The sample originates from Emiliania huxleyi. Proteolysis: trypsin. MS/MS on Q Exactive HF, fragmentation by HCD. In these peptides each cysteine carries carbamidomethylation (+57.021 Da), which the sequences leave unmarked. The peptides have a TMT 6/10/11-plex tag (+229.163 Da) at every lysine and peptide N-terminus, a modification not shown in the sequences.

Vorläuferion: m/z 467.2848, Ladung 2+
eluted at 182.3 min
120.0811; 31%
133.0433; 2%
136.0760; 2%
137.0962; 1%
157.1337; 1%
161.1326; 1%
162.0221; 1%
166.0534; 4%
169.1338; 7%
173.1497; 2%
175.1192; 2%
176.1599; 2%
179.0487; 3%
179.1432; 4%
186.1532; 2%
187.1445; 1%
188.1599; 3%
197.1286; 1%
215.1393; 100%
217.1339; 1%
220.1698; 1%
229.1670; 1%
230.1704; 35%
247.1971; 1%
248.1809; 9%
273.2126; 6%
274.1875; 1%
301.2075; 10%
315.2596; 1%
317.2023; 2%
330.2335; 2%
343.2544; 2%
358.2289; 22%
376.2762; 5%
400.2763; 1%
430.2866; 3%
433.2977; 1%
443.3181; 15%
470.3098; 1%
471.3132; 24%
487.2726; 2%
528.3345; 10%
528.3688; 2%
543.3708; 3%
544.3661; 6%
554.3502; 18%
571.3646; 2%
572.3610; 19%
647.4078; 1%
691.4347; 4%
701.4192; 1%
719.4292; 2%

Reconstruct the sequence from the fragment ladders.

The precursor sits at m/z 467.2848 with charge 2+, so the neutral mass is 932.555 Da.

Series: b; read from: N-terminus; start: a proton (1.007):
b1 301.2075: +300.2002 = A with the terminal +229.16
b2 358.2289: +57.0214 = G
b3 471.3132: +113.0843 = L/I
b4 572.3610: +101.0478 = T
b5 719.4292: +147.0682 = F
Spacing between the final b ion and MH+ minus water: 196.12 = possibly P + V (order not shown)

Result: AGLTF{196.12}, incomplete where a mass is shown. L is written for L/I.

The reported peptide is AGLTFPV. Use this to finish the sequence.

PV weighs 196.121, for the gap of 196.12.
Peptide mass: 932.553 Da (calculated).

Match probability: 95%
What each peak is: imm. F (120.0811), y2-H2O (197.1286), y2 (215.1393), whole tag (230.1704), a1 (273.2126), b1 (301.2075), a2 (330.2335), b2 (358.2289), a3 (443.3181), b3 (471.3132), a4 (544.3661), b4-H2O (554.3502), b4 (572.3610), a5 (691.4347), b5-H2O (701.4192), b5 (719.4292)